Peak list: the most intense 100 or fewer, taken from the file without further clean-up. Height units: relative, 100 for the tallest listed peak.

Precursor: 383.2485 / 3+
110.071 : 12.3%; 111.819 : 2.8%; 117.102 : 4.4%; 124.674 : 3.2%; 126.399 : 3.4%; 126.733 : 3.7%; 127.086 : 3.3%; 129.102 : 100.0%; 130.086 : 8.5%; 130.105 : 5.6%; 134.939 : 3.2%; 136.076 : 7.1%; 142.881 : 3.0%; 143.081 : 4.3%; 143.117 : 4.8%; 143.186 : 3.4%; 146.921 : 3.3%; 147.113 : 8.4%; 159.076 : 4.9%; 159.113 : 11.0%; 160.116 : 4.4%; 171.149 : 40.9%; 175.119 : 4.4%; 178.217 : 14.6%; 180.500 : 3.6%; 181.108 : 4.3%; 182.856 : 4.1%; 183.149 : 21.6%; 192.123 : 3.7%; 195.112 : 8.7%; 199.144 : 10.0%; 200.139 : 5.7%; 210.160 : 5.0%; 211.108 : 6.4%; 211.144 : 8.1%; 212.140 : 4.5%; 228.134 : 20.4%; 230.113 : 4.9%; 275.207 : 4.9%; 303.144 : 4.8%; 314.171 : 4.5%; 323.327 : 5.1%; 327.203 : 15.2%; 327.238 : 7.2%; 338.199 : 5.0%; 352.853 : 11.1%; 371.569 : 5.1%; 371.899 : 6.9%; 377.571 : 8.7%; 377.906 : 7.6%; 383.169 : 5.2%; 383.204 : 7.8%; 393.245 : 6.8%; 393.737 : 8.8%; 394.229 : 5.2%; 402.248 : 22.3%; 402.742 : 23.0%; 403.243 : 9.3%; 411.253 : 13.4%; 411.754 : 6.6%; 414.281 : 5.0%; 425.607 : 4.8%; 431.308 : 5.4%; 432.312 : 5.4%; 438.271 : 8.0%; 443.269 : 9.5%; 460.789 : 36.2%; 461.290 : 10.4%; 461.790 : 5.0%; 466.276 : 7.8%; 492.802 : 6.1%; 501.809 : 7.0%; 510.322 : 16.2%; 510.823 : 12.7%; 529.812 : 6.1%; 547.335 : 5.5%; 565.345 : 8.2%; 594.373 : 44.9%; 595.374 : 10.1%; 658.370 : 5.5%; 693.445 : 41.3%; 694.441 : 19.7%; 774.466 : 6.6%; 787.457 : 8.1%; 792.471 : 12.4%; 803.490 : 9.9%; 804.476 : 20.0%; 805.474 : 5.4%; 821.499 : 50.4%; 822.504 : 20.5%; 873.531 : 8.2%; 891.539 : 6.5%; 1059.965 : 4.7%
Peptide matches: {"KVVQVYRKK": "very strong"}
Monoisotopic mass: 1146.7237 Da
Precursor mass error: -0.0 ppm
Share of listed intensity explained: 55%
Backbone bonds with an ion: 8 of 8
Measured neutral mass: 1146.724 Da
Ions assigned: y1-H2O at 129.102 | y1-NH3 at 130.086 | y1-H2O+i at 130.105 | Imm-Y at 136.076 | y1 at 147.113 | b2-H2O at 210.160 | b2-NH3 at 211.144 | y2 at 275.207 | int VVQ at 327.203 | b3 at 327.238 | precursor-NH3^3 at 377.571 | precursor-NH3^3+i at 377.906 | y6-NH3^2 at 402.742 | y6-NH3^2+i at 403.243 | y6^2 at 411.253 | y6^2+i at 411.754 | y3-NH3 at 414.281 | y3 at 431.308 | b4-NH3 at 438.271 | y7^2 at 460.789 | y7^2+i at 461.290 | y7^2+2i at 461.790 | b8-NH3^2 at 492.802 | y8-NH3^2 at 501.809 | y8^2 at 510.322 | y8^2+i at 510.823 | int VYRK at 547.335 | y4 at 594.373 | y4+i at 595.374 | y5 at 693.445 | y6-NH3 at 804.476 | y6-NH3+i at 805.474 | y6 at 821.499 | y6+i at 822.504 | b7 at 873.531

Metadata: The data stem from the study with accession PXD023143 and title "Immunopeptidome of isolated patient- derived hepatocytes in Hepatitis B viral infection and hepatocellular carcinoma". The sample derives from Homo sapiens. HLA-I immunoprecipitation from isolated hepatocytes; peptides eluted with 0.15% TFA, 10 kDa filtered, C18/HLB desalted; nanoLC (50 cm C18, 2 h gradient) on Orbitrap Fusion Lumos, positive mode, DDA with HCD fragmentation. Experimental condition: extract: HLA-I bound peptides (immunoprecipitation). Enzyme field: none; sample not digested. The mass spectrometer used was Orbitrap Fusion Lumos, with HCD as the fragmentation method.